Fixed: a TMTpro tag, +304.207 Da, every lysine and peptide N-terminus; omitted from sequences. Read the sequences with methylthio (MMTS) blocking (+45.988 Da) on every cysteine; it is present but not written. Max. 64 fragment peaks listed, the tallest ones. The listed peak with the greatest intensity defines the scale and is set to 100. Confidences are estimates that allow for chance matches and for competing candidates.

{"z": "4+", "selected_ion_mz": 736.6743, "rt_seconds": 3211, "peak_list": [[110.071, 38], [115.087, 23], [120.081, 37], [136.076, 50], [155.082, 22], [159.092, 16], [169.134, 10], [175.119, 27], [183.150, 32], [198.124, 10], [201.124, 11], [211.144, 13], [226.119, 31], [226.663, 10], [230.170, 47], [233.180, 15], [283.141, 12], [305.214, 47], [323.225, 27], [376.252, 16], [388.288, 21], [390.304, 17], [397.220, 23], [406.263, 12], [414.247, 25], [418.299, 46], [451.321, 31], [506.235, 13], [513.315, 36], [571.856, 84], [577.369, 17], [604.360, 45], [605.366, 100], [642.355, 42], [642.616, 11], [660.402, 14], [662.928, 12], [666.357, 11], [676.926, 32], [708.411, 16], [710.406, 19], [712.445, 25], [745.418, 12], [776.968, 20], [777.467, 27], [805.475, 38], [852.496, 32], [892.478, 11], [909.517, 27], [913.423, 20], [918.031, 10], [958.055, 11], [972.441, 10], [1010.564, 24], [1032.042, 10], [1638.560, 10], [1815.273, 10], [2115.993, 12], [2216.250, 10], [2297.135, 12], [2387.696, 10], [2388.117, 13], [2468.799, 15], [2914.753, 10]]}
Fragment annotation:
175.119,y1+
414.247,y4+
513.315,y5+
642.355,y6+
852.496,y8+
909.517,y9+
1010.564,y10+
418.299,b1+
710.406,b3+
571.856,b4++
676.926,b6++
712.445,b7++
776.968,b8++
805.475,b9++
918.031,b11++
397.220,y4-NH3+
390.304,a1+
155.082,internal GP
183.150,internal PL-CO
198.124,internal PQ-CO
201.124,internal VT
211.144,internal PL
226.119,internal PQ
283.141,internal GPQ
136.076,immonium Y
305.214,whole tag
777.467,b8++ isotope
Interpretation: IYEKPLAEGPQVTGPIEVPAAR (0.99)
Mods: only the fixed ones
Molecular formula: C122[13C]14H221N29[15N]4O38
Mass error: -1.5 ppm
Intensity explained: 52%
Cleavages seen: 15 of 21
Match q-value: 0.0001
Organism: Homo sapiens
Observed mass: 2942.668 Da
Specificity: one end was not made by the enzyme

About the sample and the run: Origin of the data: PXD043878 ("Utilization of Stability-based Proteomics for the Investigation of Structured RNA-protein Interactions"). Material from Homo sapiens was analysed. Conditions of this sample: strain: LNCaP; material: nuclear lysate. The digesting enzyme was trypsin. Mass spectrometer: Orbitrap Exploris 480. Fragmentation method: HCD.